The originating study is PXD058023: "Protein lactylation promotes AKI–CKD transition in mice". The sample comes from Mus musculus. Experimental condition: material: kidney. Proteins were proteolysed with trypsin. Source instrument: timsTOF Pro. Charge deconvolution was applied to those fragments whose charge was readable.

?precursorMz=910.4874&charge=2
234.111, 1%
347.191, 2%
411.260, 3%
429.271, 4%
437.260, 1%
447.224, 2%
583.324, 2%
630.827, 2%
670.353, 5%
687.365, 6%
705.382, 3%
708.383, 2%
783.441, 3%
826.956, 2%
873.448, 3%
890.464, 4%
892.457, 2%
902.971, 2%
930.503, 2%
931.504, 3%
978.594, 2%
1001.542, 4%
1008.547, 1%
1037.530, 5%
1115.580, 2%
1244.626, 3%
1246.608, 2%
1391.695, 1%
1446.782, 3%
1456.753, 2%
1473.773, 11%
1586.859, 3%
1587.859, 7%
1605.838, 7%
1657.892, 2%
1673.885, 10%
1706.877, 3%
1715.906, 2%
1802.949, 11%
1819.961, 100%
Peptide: ITK(+86.04)FENAFLSHVISQ, probability 90%
Matched intensity: 80%; Cleavages seen: 13 of 14; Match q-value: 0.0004; Protein's organism: Mus musculus; Observed mass: 1818.960 Da
Peak labels: 234.11 is y2; 347.19 is y3; 583.32 is y5; 670.35 is y6; 783.44 is y7; 930.50 is y8; 1001.54 is y9; 1115.58 is y10; 1244.63 is y11; 1391.70 is y12; 1605.84 is y13; 1706.88 is y14; 429.27 is b3; 705.38 is b5; 890.46 is b7; 1037.53 is b8; 1473.77 is b12; 1586.86 is b13; 1673.89 is b14; 411.26 is b3-H2O; 687.37 is b5-H2O; 1456.75 is b12-NH3; 1819.96 is precursor